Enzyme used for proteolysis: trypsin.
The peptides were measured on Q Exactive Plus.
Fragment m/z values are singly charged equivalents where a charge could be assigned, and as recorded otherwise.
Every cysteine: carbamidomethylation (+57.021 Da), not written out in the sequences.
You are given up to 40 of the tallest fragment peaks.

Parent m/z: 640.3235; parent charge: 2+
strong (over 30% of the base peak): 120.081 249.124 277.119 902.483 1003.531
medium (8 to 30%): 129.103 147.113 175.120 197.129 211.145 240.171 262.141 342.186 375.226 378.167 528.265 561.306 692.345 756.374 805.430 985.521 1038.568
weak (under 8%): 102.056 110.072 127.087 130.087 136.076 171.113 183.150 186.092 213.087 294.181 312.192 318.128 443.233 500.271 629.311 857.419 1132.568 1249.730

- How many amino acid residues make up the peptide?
  Its length is 10 residues.

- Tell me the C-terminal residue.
  K (lysine).

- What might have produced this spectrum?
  {"FETPLMWLDK": "99%"}

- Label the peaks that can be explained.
  imm E 102.056 | imm F 120.081 | y1-H2O 129.103 | y1-NH3 130.087 | y1 147.113 | int(PL-CO) 183.150 | int(PL) 211.145 | a2 249.124 | y2 262.141 | b2 277.119 | int(TPL-H2O) 294.181 | int(TPL) 312.192 | int(MW) 318.128 | int(PLM) 342.186 | y3 375.226 | b3 378.167 | y7-NH3(2+) 443.233 | int(PLMW) 528.265 | y4 561.306 | y5 692.345 | int(PLMWLD) 756.374 | y6 805.430 | y7 902.483 | y8-H2O 985.521 | y8 1003.531 | y9 1132.568

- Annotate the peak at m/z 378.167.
  That peak, m/z 378.167, is b3: the first 3 residues (FET), charge 1+.